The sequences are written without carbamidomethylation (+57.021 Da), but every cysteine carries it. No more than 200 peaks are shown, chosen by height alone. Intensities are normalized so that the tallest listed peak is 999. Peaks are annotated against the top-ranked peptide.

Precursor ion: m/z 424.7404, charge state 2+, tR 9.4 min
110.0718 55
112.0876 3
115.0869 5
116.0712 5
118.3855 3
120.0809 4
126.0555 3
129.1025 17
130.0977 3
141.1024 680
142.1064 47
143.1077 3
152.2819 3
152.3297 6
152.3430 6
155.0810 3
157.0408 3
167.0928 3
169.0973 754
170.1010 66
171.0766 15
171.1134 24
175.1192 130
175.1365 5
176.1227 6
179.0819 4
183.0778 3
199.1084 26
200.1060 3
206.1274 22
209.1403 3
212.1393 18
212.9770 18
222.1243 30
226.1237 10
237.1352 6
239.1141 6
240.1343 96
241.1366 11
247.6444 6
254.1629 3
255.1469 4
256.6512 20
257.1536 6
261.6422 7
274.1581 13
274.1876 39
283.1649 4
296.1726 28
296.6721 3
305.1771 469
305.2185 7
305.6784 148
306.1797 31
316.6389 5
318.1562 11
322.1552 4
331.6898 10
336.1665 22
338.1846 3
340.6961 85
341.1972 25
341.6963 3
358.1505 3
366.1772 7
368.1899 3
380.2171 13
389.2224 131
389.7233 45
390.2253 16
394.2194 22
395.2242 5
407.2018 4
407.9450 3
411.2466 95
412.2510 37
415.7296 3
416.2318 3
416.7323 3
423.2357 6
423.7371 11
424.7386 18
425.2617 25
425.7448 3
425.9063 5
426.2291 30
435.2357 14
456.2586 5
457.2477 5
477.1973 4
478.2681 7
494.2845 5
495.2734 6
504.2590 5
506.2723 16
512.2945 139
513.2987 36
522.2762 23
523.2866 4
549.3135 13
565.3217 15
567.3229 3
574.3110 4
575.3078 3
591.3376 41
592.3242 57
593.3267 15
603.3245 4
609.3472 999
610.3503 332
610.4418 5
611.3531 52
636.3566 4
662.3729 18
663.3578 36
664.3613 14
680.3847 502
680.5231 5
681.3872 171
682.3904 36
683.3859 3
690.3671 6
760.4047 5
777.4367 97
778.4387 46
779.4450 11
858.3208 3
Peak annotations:
175.1192  y1 +R
274.1876  y2 +V
411.2466  y3 +H
512.2945  y4 +T
256.6512  y4++
609.3472  y5 +P
305.1771  y5++
680.3847  y6 +A
340.6961  y6++
777.4367  y7 +P
389.2224  y7++
169.0973  b2 +AP
240.1343  b3 +A
394.2194  y3-NH3
494.2845  y4-H2O
247.6444  y4-H2O++
591.3376  y5-H2O
592.3242  y5-NH3
296.1726  y5-H2O++
662.3729  y6-H2O
663.3578  y6-NH3
331.6898  y6-H2O++
760.4047  y7-NH3
380.2171  y7-H2O++
222.1243  b3-H2O
141.1024  a2
212.1393  a3
424.7386  p++
171.1134  int. PT-CO
199.1084  int. PT
209.1403  int. HV-CO
237.1352  int. HV
239.1141  int. TH
318.1562  int. PTH-H2O
336.1665  int. PTH
338.1846  int. THV
407.2018  int. APTH
435.2357  int. PTHV
504.2590  int. PAPTH
603.3245  int. PAPTHV
110.0718  imm H
112.0876  imm R-NH3
142.1064  a2 isotope
143.1077  a2 2nd isotope
170.1010  b2 isotope
176.1227  y1 isotope
241.1366  b3 isotope
257.1536  y4++ isotope
296.6721  y5-H2O++ isotope
305.6784  y5++ isotope
306.1797  y5++ 2nd isotope
341.1972  y6++ isotope
341.6963  y6++ 2nd isotope
389.7233  y7++ isotope
390.2253  y7++ 2nd isotope
395.2242  y3-NH3 isotope
412.2510  y3 isotope
513.2987  y4 isotope
593.3267  y5-NH3 isotope
610.3503  y5 isotope
611.3531  y5 2nd isotope
664.3613  y6-NH3 isotope
681.3872  y6 isotope
682.3904  y6 2nd isotope
778.4387  y7 isotope
779.4450  y7 2nd isotope
Proposed peptide: APAPTHVR [99%]
Modified residues: none | Molecular formula: C37H61N13O10 | Calculated mass: 847.4664 Da | Error: -0.2 ppm | Bonds covered: 7 of 7 | Measured neutral mass: 847.466 Da | Order not fixed by the main ion series: none

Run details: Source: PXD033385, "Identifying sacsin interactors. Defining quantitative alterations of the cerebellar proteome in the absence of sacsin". The study's record names Homo sapiens and Mus musculus. Conditions of this sample: strain: SH-SY5Y; material: SH-SY5Y cells differentiated into neurons; genotype: SACS knockout; treatment: anti-sacsin immunoprecipitation; extract: sacsin immunoprecipitation eluate; method: Q Exactive HF. Enzymatic digestion was performed using trypsin. Which fragmentation method? HCD.